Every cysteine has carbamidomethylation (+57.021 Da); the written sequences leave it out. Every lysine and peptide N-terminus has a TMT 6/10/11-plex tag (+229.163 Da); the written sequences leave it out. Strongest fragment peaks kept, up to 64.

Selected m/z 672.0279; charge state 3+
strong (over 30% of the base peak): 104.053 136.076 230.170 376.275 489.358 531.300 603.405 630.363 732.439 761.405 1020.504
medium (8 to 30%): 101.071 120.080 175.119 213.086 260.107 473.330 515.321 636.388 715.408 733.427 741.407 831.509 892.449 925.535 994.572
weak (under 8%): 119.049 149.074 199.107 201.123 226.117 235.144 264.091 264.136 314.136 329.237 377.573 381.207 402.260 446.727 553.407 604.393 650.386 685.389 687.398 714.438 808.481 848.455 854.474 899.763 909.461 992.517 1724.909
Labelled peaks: y1 +K = 376.275 | y2 +L = 489.358 | y3 +N = 603.405 | y4 +E = 732.439 | y5 +V = 831.509 | y6 +Y = 994.572 | b2 +AT = 402.260 | b3 +E = 531.300 | b4 +V = 630.363 | b5 +M = 761.405 | b6 +M = 892.449 | b7 +Q = 1020.504 | y4-18 = 714.438 | y4-17 = 715.408 | internal MQ = 260.107 | Q immonium = 101.071 | M immonium = 104.053 | Y immonium = 136.076 | intact tag = 230.170
Peptide: ATEVMMQYVENLK
Posterior probability: 0.99
Alternative assignments: none in contention
PTMs: only the fixed ones
Elemental formula: C83[13C]8H150N18[15N]2O26S2
Precursor error: -3.1 ppm
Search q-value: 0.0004
Protein's organism: Gallus gallus
Neutral mass: 2013.062 Da
Order not fixed by the main ion series: A1-T2

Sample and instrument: Sample: Gallus gallus. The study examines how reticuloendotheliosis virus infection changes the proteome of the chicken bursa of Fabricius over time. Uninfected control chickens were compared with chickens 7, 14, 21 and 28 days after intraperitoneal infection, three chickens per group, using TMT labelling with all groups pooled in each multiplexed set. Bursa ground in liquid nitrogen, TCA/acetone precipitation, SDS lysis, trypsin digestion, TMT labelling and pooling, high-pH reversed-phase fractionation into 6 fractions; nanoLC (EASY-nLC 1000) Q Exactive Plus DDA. Conditions of this sample: strain: specific-pathogen-free chicken; material: bursa of Fabricius; fraction: 5. Cleaved with trypsin. Instrument: Q Exactive Plus (fragmentation by HCD).